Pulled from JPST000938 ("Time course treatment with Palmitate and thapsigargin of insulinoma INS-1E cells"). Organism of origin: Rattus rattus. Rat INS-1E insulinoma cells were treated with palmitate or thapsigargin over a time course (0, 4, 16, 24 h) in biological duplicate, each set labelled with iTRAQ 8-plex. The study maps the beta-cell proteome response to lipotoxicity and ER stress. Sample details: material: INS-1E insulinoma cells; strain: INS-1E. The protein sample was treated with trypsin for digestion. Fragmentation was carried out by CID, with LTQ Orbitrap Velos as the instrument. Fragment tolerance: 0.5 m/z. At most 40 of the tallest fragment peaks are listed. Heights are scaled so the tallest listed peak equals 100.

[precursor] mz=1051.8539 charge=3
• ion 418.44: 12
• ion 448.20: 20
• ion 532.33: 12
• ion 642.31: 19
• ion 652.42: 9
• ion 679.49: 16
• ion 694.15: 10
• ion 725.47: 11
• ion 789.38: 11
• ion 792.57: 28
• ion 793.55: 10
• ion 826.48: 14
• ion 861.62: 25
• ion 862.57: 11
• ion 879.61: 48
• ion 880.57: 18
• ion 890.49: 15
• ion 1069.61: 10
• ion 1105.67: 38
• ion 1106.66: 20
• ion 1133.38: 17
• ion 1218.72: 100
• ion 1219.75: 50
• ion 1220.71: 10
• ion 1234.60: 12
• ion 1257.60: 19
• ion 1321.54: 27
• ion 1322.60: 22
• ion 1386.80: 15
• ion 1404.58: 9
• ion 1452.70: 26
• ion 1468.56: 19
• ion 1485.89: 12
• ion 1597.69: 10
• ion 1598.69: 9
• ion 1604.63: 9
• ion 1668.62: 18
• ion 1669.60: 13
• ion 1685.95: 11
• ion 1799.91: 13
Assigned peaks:
m/z 418.44: b1+
m/z 448.20: y4+
m/z 532.33: b2+
m/z 642.31: y6+
m/z 679.49: b3+
m/z 694.15: b10++
m/z 789.38: y7+
m/z 792.57: b4+
m/z 793.55: b4+ isotope
m/z 861.62: b5-H2O+
m/z 862.57: b5-H2O+ isotope
m/z 879.61: b5+
m/z 880.57: b5+ isotope
m/z 890.49: y8+
m/z 1105.67: b7+
m/z 1106.66: b7+ isotope
m/z 1133.38: y10+
m/z 1218.72: b8+
m/z 1219.75: b8+ isotope
m/z 1234.60: y11+
m/z 1321.54: y12+
m/z 1322.60: y12+ isotope
m/z 1386.80: b10+
m/z 1468.56: y13+
m/z 1485.89: b11+
m/z 1597.69: y14+
m/z 1598.69: y14+ isotope
m/z 1668.62: y15+
m/z 1669.60: y15+ isotope
m/z 1685.95: b13+
Proposed sequence: [iTRAQ8plex]-LNFLSPELPAVAEFSTNETM[Oxidation]GHSADR, 0.99
Chemical formula: C130[13C]7H213N36[15N]O46S
Matched intensity: 83%
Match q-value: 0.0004
Precursor neutral mass: 3152.540 Da